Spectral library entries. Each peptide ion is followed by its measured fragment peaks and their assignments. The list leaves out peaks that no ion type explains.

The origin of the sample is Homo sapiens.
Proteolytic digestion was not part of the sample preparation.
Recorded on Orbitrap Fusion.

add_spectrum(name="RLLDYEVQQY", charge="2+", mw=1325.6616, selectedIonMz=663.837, masses=np.array([136.076,182.081,228.134,292.129,293.113,498.304,661.369,762.411,790.410,861.482,889.478,989.540,1017.538]), heights=np.array([5.69,5.24,4.37,11.77,9.28,17.59,8.36,8.64,100.00,27.42,24.84,23.32,36.04]), label=["Imm-Y","y1","internal VQ","y2-18","y2-17","b4","b5","a6","b6","a7","b7","a8","b8"])
Posterior probability: 99%

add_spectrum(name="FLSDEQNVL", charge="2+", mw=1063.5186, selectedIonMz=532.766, masses=np.array([120.081,132.102,186.123,203.066,214.118,231.170,233.165,243.109,245.077,258.108,261.160,332.109,348.192,354.140,355.125,372.152,373.135,445.208,460.169,463.219,471.222,564.267,574.253,592.263,702.311,720.323,806.368,816.354,817.339,834.362]), heights=np.array([81.64,58.11,15.27,12.02,6.56,12.83,100.00,20.61,6.08,9.47,49.90,23.83,13.51,11.33,16.13,9.26,12.40,9.06,29.05,24.88,5.94,13.73,8.47,34.86,16.58,35.38,6.30,11.87,24.56,36.69]), label=["Imm-F","y1","internal NV-28","internal SD","internal NV","y2","a2","internal QN","internal DE","internal EQ","b2","internal SDE","b3","internal EQN-18","internal DEQ-18","internal EQN","internal DEQ","b4-18","internal SDEQ","b4","internal EQNV","a5","b5-18","b5","b6-18","b6","a7","b7-18","b7-17","b7"])
Posterior probability: 99%

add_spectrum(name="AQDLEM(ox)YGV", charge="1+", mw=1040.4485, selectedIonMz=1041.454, masses=np.array([200.103,315.130,338.170,358.161,368.126,390.170,428.215,485.206,505.195,557.255,842.361]), heights=np.array([22.69,100.00,21.80,49.54,14.75,31.96,20.85,20.84,33.84,28.98,20.48]), label=["b2","b3","y3","internal DLE","internal M(ox)YG","internal LEM(ox)","b4","y4","internal DLEM(ox)","b5","y7"])
Posterior probability: 99%

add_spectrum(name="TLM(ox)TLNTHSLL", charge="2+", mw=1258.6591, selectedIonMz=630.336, masses=np.array([132.102,187.144,215.140,344.163,451.266,469.279,570.329,684.371,797.447,898.500,981.541,1027.525,1045.535]), heights=np.array([6.59,100.00,26.27,7.86,10.95,15.83,14.54,15.67,14.05,31.88,38.99,15.61,26.05]), label=["y1","a2","b2","b3-18","y4-18","y4","y5","y6","y7","y8","y9-64","y9-18","y9"])
Posterior probability: 99%